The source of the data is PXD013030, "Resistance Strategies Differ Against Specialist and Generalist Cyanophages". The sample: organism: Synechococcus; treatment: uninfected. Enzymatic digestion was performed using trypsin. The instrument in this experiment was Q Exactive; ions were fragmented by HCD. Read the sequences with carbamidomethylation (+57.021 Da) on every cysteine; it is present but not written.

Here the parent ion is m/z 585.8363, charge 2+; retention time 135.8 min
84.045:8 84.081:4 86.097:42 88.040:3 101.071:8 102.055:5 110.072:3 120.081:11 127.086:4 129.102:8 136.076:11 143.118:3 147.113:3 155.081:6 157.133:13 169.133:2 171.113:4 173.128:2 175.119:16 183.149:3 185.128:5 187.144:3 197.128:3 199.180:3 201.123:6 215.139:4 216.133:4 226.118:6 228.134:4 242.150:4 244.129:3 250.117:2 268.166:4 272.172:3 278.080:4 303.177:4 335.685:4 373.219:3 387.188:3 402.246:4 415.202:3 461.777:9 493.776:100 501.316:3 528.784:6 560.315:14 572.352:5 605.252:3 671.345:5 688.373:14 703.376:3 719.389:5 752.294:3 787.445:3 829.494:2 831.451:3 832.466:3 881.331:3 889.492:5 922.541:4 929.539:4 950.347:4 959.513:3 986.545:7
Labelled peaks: 84.045 immonium Q-NH3, 86.097 immonium L/I, 101.071 immonium Q, 127.086 int(PG-CO), 143.118 int(GL-CO), 155.081 int(PG), 157.133 a2, 171.113 int(GL), 175.119 y1, 185.128 b2, 228.134 int(VQ), 268.166 int(LPG), 303.177 y2, 402.246 y3, 415.202 int(PGLM[Oxidation]), 461.777 y9-CH4SO++, 493.776 y9++, 501.316 y4, 572.352 y5, 719.389 y6, 832.466 y7, 889.492 y8, 922.541 y9-CH4SO, 986.545 y9
Best hit: ALPGLM[Oxidation]AVVQR
Estimated confidence: 99%
Mods: oxidation on M6
Theoretical neutral mass: 1169.6591 Da
Error: -0.9 ppm
Bonds covered: 9 of 10
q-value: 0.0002
Order taken from the database: A1-L2